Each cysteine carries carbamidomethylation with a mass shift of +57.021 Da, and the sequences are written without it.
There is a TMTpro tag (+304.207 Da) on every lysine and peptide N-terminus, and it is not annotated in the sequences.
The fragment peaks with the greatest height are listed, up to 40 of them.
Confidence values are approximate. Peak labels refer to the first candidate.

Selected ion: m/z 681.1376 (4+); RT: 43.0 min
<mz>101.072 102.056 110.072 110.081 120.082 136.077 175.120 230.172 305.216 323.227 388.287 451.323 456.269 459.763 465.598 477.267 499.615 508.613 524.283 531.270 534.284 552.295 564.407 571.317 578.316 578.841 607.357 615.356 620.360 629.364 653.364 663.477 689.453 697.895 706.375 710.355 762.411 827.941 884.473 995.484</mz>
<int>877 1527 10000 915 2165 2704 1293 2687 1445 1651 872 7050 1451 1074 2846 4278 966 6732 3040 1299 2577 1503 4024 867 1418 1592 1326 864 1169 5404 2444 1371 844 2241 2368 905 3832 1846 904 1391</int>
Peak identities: y1 +K at 451.32, y2 +I at 564.41, y3 +V at 663.48, b2 +GD at 477.27, b8++ at 578.84, b9++ +T at 629.36, b10++ +H at 697.90, b10+++ at 465.60, b11++ +E at 762.41, b11+++ at 508.61, b12++ +M at 827.94, b12+++ at 552.30, b13++ +L at 884.47, b9-H2O++ at 620.36, imm. Q at 101.07, imm. E at 102.06, imm. H at 110.07, imm. Y at 136.08, tag ion at 305.22
Interpretation: GDIRPAIETHEMLYQVIK 99%
Formula: C110[13C]14H203N27[15N]4O34S
Mass error: +1.2 ppm
Intensity explained: 65%
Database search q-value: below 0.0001
Protein: ER degradation-enhancing alpha-mannosidase-like protein 3 (Edem3, Q2HXL6)
Protein positions: 364-381
Organism: Mus musculus
Observed mass: 2720.521 Da

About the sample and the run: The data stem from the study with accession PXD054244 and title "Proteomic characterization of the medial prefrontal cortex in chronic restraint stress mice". Sampled organism(s): Mus musculus. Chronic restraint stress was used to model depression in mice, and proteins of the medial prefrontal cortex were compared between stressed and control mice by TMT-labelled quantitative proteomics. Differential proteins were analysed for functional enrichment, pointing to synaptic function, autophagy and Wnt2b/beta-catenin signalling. Sample conditions: material: medial prefrontal cortex. The digestion used trypsin. The data come from Orbitrap Fusion Lumos.